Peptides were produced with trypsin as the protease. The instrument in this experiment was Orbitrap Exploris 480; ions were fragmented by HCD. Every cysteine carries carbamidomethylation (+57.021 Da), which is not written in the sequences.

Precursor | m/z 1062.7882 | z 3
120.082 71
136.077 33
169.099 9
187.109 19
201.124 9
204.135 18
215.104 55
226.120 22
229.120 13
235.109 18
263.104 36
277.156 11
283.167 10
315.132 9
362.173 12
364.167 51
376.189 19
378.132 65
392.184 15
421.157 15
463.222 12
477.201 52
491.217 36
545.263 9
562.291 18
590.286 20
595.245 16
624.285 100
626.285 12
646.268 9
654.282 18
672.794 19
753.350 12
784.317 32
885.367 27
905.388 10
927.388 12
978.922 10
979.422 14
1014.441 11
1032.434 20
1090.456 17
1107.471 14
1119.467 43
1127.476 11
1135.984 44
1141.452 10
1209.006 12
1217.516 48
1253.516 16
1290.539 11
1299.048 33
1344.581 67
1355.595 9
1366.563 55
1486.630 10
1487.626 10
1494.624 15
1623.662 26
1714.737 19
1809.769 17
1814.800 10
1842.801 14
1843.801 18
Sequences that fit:
  VDFDLYYGGEAFSVEQPQSFTCPYCGK with a sodium ion in place of a proton (+21.982 Da) (unlocalised) (90%)
Observed mass: 3185.343 Da
Identified fragments:
* 204.135 = y2
* 364.167 = y3
* 624.285 = y5
* 784.317 = y6
* 885.367 = y7
* 1032.434 = y8
* 1119.467 = y9
* 1344.581 = y11
* 672.794 = y11++
* 1623.662 = y13
* 1809.769 = y15
* 905.388 = y15++
* 978.922 = y16++
* 1014.441 = y17++
* 1107.471 = y19++
* 1135.984 = y20++
* 1217.516 = y21++
* 1299.048 = y22++
* 1355.595 = y23++
* 1486.630 = y25++
* 215.104 = b2
* 362.173 = b3
* 477.201 = b4
* 590.286 = b5
* 753.350 = b6
* 1714.737 = b15
* 1842.801 = b16
* 1127.476 = y20-NH3++
* 1209.006 = y21-NH3++
* 1290.539 = y22-NH3++
* 187.109 = a2
* 562.291 = a5
* 1814.800 = a16
* 201.124 = int. DL-CO
* 226.120 = int. QP
* 229.120 = int. DL
* 235.109 = int. FS
* 263.104 = int. DF
* 277.156 = int. LY
* 315.132 = int. GGEA
* 376.189 = int. FDL
* 378.132 = int. DFD
* 392.184 = int. DLY
* 421.157 = int. CPY
* 491.217 = int. DFDL
* 120.082 = immonium F
* 136.077 = immonium Y
* 979.422 = y16++ iso1
* 1843.801 = b16 iso1